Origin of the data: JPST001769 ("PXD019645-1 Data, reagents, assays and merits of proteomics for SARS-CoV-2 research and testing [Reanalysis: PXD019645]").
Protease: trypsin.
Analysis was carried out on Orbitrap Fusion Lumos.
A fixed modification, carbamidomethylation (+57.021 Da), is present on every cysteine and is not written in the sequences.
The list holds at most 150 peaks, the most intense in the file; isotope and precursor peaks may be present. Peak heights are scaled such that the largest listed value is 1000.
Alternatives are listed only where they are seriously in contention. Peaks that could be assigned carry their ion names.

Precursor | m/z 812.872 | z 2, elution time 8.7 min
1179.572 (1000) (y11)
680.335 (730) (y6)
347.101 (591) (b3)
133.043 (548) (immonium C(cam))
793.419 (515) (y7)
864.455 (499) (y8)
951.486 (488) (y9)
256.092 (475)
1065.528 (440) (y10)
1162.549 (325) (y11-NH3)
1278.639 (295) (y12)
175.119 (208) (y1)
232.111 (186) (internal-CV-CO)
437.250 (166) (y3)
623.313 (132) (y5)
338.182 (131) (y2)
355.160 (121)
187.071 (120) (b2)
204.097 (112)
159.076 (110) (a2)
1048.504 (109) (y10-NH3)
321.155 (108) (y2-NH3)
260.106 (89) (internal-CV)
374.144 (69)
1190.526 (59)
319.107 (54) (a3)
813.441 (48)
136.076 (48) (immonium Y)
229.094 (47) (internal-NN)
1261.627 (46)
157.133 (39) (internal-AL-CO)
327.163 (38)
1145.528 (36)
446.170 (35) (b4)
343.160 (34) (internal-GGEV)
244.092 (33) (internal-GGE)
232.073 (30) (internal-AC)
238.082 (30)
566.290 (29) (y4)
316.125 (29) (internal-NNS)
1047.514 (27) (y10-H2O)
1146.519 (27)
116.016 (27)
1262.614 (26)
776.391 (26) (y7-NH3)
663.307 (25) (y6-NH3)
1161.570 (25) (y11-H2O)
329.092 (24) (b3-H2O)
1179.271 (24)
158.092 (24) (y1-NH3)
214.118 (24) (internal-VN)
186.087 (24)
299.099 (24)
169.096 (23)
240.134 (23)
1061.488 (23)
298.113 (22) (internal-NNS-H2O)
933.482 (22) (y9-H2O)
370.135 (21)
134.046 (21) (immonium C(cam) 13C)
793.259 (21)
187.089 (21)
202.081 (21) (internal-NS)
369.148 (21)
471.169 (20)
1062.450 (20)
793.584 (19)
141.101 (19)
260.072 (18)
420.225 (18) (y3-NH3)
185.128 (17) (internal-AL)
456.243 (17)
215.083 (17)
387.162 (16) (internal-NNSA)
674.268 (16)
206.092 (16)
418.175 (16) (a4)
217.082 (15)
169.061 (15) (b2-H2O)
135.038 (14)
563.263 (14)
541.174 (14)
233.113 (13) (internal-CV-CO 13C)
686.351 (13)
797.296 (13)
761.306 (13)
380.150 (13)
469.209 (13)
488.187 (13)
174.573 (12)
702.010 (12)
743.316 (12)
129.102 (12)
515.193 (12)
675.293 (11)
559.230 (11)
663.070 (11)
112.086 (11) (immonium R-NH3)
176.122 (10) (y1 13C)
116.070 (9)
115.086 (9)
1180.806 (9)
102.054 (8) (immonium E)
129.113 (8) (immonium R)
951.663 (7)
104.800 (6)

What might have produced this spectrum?
DACVNNSALGGEVYR (99%)

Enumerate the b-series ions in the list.
b2, b3 and b4.

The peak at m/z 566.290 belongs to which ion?
Peak at m/z 566.290, assigned y4: the last 4 residues (EVYR), charge 1+.

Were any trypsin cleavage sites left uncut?
Count: 0.

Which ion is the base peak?
Ion: y11. m/z: 1179.572. Corresponds to the last 11 residues (NNSALGGEVYR), charge 1+.